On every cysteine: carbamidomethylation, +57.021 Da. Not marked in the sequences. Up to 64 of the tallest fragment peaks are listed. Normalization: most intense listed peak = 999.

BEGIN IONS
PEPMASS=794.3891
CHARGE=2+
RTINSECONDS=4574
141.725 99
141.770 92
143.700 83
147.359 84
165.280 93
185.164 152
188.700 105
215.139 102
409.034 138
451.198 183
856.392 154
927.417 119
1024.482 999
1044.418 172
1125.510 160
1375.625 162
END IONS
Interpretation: LVSYTPAYLEGSCK
Match probability: 90%
Molecular formula: C71H110N16O23S | Precursor error: -0.9 ppm | Bond coverage: 6 of 13 | Protein: F-box only protein 5 (FBXO5, Q9UKT4) | Protein positions: 71-84 | Order not shown by the fragments: L1-V2, S3-Y4, Y8-E10, G11-K14
Annotation: 185.164 -> a(2) | 451.198 -> y(4) | 856.392 -> y(7) | 927.417 -> y(8) | 1024.482 -> y(9) | 1125.510 -> y(10) | 1375.625 -> y(12)

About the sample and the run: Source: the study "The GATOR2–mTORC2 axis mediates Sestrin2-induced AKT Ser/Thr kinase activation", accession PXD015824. The origin of the sample is Homo sapiens. Sample conditions: strain: HepG2; material: cell lysate; extract: anti-Flag pull-down; time: 24 h after adenovirus. Proteins were digested with trypsin. Instrument: Orbitrap Fusion, HCD.